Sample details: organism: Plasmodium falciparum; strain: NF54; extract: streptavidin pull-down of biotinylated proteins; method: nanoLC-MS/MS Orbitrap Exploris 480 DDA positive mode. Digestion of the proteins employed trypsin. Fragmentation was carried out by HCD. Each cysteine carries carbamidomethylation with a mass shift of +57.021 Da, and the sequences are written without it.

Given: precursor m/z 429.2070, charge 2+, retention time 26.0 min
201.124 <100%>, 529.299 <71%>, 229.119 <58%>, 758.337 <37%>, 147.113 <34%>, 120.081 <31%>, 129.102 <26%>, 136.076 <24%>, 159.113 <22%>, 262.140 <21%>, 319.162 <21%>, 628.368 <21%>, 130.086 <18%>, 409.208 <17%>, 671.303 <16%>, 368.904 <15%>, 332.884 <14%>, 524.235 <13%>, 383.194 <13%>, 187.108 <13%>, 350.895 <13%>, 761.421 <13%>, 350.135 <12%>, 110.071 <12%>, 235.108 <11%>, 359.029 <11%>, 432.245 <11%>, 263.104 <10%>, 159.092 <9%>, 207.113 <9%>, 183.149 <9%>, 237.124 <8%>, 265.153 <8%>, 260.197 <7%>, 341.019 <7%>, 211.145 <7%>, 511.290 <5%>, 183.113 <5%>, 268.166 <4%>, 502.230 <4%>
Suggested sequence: VSFDFDK (secure)
Modifications: none | Calculated monoisotopic mass: 856.3967 Da | Error: +3.2 ppm | Intensity explained: 34% | Bond coverage: 6 of 6 | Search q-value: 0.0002 | Residues the ladder does not order: none
Ions assigned:
201.124 <100%> unassigned, 529.299 <71%> unassigned, 229.119 <58%> unassigned, 758.337 <37%> y6, 147.113 <34%> y1, 120.081 <31%> imm(F), 129.102 <26%> y1-H2O, 136.076 <24%> unassigned, 159.113 <22%> a2, 262.140 <21%> y2, 319.162 <21%> unassigned, 628.368 <21%> unassigned, 130.086 <18%> y1-NH3, 409.208 <17%> y3, 671.303 <16%> y5, 368.904 <15%> unassigned, 332.884 <14%> unassigned, 524.235 <13%> y4, 383.194 <13%> unassigned, 187.108 <13%> b2, 350.895 <13%> unassigned, 761.421 <13%> unassigned, 350.135 <12%> internal SFD, 110.071 <12%> unassigned, 235.108 <11%> unassigned, 359.029 <11%> unassigned, 432.245 <11%> unassigned, 263.104 <10%> unassigned, 159.092 <9%> unassigned, 207.113 <9%> unassigned, 183.149 <9%> unassigned, 237.124 <8%> unassigned, 265.153 <8%> unassigned, 260.197 <7%> unassigned, 341.019 <7%> unassigned, 211.145 <7%> unassigned, 511.290 <5%> unassigned, 183.113 <5%> unassigned, 268.166 <4%> unassigned, 502.230 <4%> unassigned
Likely co-fragmented peptide: DLVPLGDK, 2+, precursor 428.74. Ions: b2 229.119, y3 319.162, y4 432.245, y5 529.299, y6 628.368